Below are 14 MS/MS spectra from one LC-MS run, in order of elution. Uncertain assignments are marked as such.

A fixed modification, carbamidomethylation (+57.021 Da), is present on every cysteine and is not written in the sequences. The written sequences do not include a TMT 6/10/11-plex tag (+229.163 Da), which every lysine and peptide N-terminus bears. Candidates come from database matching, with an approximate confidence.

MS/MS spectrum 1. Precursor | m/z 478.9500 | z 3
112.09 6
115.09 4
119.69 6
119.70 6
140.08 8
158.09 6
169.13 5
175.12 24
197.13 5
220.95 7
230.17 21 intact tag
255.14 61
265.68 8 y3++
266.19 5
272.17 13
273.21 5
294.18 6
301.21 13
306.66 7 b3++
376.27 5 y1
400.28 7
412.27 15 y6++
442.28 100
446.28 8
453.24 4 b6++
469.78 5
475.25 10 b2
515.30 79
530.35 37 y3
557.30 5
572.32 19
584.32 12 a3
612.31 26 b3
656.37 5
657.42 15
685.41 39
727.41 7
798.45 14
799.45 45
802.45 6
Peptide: MNHPPVPGK (0.85); else anything else (0.15)
Theoretical neutral mass: 1433.8219 Da
Stretches of unproven order: M1-N2, P4-V6, P7-G8

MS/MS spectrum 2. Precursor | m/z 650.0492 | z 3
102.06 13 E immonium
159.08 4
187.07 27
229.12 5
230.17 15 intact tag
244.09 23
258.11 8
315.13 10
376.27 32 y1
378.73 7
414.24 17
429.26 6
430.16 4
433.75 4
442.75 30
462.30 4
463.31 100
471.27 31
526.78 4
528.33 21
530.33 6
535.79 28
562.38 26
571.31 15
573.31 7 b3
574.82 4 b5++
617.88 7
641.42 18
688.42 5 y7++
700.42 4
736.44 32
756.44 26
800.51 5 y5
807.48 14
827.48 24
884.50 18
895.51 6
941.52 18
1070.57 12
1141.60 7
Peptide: VEDW[+31.9898]KPVVEK (0.30); else anything else (0.70)

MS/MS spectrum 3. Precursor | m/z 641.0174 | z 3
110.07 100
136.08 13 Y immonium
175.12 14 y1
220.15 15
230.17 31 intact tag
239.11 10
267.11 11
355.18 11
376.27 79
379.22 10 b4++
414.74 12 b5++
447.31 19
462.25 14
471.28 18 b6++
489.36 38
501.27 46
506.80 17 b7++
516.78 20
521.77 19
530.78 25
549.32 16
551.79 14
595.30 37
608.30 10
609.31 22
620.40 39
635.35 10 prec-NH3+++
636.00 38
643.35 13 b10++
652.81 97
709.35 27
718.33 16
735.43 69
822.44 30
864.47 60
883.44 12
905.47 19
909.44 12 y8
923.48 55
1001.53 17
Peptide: RELEALATGDANYIR (0.75); else anything else (0.25)

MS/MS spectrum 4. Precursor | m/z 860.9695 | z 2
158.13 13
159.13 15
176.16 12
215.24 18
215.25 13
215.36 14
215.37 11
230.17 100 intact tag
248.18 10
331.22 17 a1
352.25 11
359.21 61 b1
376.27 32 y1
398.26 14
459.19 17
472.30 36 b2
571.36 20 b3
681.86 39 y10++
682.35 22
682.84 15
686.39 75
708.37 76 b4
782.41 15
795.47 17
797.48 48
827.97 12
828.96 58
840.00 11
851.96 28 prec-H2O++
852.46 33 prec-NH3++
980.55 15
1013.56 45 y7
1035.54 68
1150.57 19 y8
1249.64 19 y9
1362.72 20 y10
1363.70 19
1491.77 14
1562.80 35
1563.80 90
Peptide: EIVDYQAAGFK with a sodium ion in place of a proton (+21.982 Da); the site is not settled (0.90)

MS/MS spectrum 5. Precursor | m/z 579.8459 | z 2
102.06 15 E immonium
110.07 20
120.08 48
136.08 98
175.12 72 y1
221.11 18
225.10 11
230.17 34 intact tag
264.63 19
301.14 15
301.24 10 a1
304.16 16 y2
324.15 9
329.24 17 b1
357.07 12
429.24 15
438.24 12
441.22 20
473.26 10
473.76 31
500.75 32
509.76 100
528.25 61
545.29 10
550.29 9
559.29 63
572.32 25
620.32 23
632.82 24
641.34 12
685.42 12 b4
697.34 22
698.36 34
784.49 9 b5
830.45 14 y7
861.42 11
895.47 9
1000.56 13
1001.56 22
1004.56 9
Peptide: VLGWVAER (0.80); else anything else (0.20)

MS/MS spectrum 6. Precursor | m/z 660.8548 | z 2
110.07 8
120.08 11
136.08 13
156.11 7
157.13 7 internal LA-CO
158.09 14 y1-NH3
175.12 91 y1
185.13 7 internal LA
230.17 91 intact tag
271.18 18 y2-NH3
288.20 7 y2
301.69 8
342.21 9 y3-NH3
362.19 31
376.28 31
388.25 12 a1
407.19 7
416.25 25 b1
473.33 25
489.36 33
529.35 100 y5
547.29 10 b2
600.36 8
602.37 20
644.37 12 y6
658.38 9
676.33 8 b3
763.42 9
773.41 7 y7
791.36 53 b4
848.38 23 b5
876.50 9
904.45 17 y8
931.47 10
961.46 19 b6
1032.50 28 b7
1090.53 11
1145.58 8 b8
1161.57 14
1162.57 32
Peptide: WMEDGLAIR via the M+1 peak (0.99)
Theoretical neutral mass: 1318.6906 Da
Stretches of unproven order: none

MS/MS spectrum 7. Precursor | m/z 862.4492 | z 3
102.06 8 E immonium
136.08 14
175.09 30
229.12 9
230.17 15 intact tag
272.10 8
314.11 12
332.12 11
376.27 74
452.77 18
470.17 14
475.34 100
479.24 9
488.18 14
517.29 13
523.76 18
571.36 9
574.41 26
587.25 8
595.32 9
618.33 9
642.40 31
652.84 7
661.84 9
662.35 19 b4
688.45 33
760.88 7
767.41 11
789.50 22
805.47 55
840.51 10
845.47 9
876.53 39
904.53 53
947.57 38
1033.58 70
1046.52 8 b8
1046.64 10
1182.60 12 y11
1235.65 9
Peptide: TTTEPSEALMLGGNIIVMHEGR (0.60); else anything else (0.40)

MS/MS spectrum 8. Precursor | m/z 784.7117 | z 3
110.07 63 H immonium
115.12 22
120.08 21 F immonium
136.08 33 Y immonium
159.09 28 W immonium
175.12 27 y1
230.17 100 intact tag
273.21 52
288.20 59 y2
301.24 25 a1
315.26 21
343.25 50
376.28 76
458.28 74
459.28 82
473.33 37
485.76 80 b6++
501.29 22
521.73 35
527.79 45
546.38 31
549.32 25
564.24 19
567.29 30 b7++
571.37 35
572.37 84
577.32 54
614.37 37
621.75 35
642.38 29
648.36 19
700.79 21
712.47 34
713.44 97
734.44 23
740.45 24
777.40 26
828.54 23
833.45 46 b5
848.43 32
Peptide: VFEIDHYVCWGTPDDLR via the M+1 peak (0.25); else anything else (0.75)

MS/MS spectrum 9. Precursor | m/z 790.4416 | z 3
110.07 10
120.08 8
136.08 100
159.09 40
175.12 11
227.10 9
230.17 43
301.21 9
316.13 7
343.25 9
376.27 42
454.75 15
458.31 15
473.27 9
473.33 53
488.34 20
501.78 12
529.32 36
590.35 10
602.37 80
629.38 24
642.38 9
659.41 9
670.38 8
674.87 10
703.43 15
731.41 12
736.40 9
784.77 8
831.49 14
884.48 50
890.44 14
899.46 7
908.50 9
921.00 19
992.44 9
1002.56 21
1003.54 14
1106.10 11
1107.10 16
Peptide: not identified

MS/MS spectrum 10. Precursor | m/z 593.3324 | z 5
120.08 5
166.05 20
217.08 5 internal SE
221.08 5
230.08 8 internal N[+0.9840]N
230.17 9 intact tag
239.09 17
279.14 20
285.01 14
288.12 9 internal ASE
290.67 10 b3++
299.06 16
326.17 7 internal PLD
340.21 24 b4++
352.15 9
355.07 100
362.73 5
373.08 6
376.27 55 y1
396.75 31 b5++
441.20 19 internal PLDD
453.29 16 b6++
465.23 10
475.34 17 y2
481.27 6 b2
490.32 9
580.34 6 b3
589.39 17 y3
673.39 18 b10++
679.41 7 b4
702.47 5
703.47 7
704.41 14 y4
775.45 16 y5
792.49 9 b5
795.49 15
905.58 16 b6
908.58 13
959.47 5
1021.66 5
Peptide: NHVVILPLDDLSNAASEAVAN[+0.9840]NVK (0.85); else anything else (0.15)
Theoretical neutral mass: 2961.6177 Da
Stretches of unproven order: N1-H2, P7-D10, L11-V19

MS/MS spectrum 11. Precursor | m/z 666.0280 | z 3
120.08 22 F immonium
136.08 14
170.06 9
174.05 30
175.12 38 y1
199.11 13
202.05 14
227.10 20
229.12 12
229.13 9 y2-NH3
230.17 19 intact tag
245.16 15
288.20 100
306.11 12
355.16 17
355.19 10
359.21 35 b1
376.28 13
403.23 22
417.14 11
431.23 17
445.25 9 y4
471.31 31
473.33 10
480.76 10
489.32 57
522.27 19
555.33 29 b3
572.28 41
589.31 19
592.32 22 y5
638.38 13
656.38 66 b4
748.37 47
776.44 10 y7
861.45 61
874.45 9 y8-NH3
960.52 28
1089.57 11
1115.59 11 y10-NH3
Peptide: EPVTPE[-18.0106]QLDALFQAAR (0.35); else anything else (0.65)

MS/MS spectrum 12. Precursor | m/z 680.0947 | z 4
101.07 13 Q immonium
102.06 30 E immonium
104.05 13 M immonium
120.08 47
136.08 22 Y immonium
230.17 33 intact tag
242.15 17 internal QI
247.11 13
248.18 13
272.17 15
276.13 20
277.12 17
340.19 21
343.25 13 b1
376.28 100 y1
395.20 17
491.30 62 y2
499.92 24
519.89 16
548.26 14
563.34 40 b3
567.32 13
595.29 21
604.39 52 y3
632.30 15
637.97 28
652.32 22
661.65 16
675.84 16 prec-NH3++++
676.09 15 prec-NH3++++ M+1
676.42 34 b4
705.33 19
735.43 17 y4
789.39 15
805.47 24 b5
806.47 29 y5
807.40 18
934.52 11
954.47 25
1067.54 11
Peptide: IYGIEEGNDGNQIIQAMIDK with a calcium ion in place of two protons (+37.947 Da); the site is not settled (0.90)

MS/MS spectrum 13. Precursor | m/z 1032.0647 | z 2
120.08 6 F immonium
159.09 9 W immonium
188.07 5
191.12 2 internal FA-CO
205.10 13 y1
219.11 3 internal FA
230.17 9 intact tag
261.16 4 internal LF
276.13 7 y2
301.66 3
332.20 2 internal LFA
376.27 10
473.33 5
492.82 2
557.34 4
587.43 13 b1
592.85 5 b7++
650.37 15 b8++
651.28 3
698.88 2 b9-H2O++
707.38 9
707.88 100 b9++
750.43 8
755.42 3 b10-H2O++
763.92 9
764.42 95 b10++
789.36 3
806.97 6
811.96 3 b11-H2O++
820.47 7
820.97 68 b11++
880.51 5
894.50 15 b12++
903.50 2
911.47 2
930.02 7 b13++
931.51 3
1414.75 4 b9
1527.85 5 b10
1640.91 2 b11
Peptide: KPTAQEADDLLFAW (0.99)
Theoretical neutral mass: 2062.1141 Da
Stretches of unproven order: P2-A7

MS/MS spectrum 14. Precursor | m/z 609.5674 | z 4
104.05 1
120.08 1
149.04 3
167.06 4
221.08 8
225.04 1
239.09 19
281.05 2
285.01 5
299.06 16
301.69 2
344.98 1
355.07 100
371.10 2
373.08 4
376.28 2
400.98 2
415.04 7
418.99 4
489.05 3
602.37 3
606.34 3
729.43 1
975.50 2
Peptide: not identified

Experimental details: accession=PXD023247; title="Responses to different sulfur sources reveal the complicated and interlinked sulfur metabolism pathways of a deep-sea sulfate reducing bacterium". Material from Oceanidesulfovibrio marinus was analysed. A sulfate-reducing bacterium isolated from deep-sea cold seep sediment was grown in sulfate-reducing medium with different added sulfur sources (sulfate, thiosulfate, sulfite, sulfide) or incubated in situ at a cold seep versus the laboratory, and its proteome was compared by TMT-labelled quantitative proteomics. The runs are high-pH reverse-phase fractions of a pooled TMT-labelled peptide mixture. Sample conditions: run type: fraction series; strain: CS1; material: cells. Enzyme used for proteolysis: trypsin. Mass spectrometer: Q Exactive Plus. Fragmentation method: HCD.